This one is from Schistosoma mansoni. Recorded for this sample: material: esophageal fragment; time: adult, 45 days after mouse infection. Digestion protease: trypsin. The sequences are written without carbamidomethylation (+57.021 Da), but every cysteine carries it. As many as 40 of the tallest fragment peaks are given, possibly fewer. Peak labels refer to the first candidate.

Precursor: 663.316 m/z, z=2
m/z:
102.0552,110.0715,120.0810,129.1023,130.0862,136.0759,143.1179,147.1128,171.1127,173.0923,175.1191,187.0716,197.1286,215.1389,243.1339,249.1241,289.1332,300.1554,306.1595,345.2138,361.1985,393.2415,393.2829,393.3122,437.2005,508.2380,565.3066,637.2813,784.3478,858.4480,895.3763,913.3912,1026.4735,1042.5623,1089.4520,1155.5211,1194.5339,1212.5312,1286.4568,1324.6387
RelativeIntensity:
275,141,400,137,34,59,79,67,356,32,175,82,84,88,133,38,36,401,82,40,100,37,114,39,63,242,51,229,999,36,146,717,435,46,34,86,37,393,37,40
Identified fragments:
784.3478: y6
913.3912: y7
1026.4735: y8
300.1554: b3
120.0810: immonium F
1212.5312: y10
171.1127: b2
102.0552: immonium E
508.2380: y4
637.2813: y5
175.1191: y1
895.3763: y7-H2O
243.1339: int(EL)
215.1389: int(EL-CO)
1155.5211: y9
306.1595: y2
187.0716: int(GE)
143.1179: a2
437.2005: y3
1194.5339: y10-H2O
289.1332: y2-NH3
Peptide matches:
- LGELEFEAMMR (high)
Molecular formula: C57H92N14O18S2 | Calculated monoisotopic mass: 1324.6155 Da | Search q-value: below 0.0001 | Order not shown by the fragments: none